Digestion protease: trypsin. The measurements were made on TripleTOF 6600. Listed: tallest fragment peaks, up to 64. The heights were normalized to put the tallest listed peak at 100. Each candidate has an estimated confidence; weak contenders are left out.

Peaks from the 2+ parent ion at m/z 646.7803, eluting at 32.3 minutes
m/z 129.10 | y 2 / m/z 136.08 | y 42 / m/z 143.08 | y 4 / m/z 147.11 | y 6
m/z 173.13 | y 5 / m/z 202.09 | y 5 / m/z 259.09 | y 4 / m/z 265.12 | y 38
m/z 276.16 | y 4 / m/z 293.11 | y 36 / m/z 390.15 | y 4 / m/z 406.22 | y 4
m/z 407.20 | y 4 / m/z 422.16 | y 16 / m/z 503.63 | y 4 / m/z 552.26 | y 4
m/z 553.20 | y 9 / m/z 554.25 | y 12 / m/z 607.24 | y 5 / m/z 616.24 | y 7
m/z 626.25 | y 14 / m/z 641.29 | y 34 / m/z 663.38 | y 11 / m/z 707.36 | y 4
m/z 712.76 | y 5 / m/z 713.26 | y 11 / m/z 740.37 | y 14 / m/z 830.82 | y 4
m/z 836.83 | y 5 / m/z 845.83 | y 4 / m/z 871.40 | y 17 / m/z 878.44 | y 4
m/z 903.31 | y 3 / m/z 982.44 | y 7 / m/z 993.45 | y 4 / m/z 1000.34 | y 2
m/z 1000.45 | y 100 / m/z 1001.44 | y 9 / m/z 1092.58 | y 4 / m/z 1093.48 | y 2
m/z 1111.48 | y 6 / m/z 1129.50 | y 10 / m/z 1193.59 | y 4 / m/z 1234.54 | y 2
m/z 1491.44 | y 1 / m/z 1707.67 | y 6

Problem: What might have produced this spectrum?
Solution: YEEMVSFMEK 0.99

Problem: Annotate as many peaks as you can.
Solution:
- y1, 147.11
- y2, 276.16
- y3, 407.20
- y5, 641.29
- y6, 740.37
- y7, 871.40
- y8, 1000.45
- y9, 1129.50
- b2, 293.11
- b3, 422.16
- b4, 553.20
- y1-H2O, 129.10
- y8-H2O, 982.44
- y9-H2O, 1111.48
- a2, 265.12
- internal EE, 259.09
- imm. Y, 136.08